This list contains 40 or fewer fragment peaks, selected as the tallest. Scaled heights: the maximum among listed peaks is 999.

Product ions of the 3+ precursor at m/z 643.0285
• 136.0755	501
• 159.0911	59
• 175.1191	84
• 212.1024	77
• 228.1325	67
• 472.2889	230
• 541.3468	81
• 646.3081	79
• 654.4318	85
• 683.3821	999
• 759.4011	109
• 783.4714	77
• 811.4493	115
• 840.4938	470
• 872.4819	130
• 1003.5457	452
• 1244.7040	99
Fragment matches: 175.1191: y1 | 472.2889: y4 | 683.3821: y6 | 811.4493: y7 | 541.3468: b5 | 654.4318: b6 | 783.4714: b7 | 840.4938: b8 | 1244.7040: b11 | 228.1325: y4-NH3++ | 212.1024: int. PN | 136.0755: Imm-Y
ID: RLLSAIEGYLQPNPTVR
Assignment confidence: confident
PTMs: none; Molecular formula: C86H143N25O25; Monoisotopic mass: 1926.0687 Da; Mass error: -2.6 ppm; Cleavages seen: 8 of 16; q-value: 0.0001; Taxon: Caenorhabditis elegans; Measured neutral mass: 1926.064 Da; Stretches of unproven order: R1-A5, Y9-L10, P12-N13, P14-V16

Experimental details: The analysed material came from Caenorhabditis elegans. Protein digestion was performed with trypsin. The spectra come from Q Exactive HF, and fragmentation was by HCD.